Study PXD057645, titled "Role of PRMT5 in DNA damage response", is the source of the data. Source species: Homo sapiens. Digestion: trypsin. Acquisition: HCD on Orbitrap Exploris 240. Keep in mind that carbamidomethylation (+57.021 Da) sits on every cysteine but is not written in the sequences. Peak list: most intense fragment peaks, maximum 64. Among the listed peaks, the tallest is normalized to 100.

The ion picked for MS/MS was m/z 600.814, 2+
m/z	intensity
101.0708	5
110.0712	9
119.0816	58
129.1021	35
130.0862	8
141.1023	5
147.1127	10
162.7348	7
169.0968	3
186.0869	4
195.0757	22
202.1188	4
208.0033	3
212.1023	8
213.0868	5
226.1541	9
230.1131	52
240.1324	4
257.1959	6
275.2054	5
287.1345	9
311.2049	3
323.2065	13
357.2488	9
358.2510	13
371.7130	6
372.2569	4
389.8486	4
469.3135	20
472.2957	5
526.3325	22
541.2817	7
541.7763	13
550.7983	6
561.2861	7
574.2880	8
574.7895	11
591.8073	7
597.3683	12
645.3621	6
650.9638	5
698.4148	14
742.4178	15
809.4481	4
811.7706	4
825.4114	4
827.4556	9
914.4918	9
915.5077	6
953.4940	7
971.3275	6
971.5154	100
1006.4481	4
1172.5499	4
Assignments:
147.1127	y(1) +K
275.2054	y(2) +K
372.2569	y(3) +P
469.3135	y(4) +P
526.3325	y(5) +G
597.3683	y(6) +A
698.4148	y(7) +T
827.4556	y(8) +E
914.4918	y(9) +S
971.5154	y(10) +G
230.1131	b(2) +TQ
287.1345	b(3) +G
129.1021	y(1)-H2O
130.0862	y(1)-NH3
257.1959	y(2)-H2O
809.4481	y(8)-H2O
953.4940	y(10)-H2O
541.2817	y(11)-H2O++
541.7763	y(11)-NH3++
212.1023	b(2)-H2O
213.0868	b(2)-NH3
202.1188	a(2)
591.8073	prec-H2O++
186.0869	QG internal
226.1541	PK internal
323.2065	PPK internal
101.0708	imm Q
Top candidate: TQGSETAGPPKK
Chance of being right: 0.99
Modified residues: none | Molecular formula: C50H85N15O19 | Intensity explained: 63% | Backbone bonds with an ion: 10 of 11 | Taxon: Homo sapiens | Observed mass: 1199.613 Da | Order not shown by the fragments: T1-Q2